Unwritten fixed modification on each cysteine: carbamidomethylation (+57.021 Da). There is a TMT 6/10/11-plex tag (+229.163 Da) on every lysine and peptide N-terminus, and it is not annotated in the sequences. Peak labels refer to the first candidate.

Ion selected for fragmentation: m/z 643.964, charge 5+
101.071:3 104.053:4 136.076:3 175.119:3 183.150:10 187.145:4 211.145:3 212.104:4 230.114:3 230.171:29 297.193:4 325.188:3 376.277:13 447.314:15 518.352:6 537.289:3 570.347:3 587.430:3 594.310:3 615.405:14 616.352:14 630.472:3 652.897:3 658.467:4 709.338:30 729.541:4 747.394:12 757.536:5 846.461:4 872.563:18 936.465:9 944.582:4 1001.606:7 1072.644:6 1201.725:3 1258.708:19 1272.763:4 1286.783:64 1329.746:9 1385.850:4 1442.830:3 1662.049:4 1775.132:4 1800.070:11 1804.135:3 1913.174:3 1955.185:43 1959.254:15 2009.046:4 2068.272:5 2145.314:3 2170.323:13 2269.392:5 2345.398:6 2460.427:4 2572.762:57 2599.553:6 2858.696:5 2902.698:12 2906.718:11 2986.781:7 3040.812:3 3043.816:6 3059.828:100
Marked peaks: {"imm. M": 104.053, "tag ion": 230.171, "y1": 376.277, "y2": 447.314, "y3": 518.352, "y4": 615.405, "b4": 616.352, "b5": 747.394, "b6": 846.461}
Possible sequences:
1) DASLMVTNDGATILKNIGVDNPAAK, probability 0.90
Modified residues: only the fixed ones
Molecular formula: C131[13C]12H242N33[15N]3O44S
Calculated monoisotopic mass: 3214.7840 Da
Bonds covered: 7 of 24
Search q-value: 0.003
Protein match: T-complex protein 1 subunit beta (CCT2, P78371)
Position in protein: 58-82
Organism: Homo sapiens
Observed mass: 3214.784 Da
Order taken from the database: D1-L4, T7-N21

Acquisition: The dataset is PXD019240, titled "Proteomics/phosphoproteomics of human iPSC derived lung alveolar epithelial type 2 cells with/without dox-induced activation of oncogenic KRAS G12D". The biological source of the sample is Homo sapiens. Recorded for this sample: strain: iPSC line with NKX2-1 GFP and SFTPC tdTomato reporters; material: iPSC-derived alveolar epithelial type 2 cells; genotype: doxycycline-inducible KRAS G12D in AAVS1; extract: whole proteome; tmt mix: doxycycline vs vehicle. Protease: trypsin. Acquisition was done on Q Exactive HF-X. Fragment m/z values are singly charged equivalents where a charge could be assigned, and as recorded otherwise.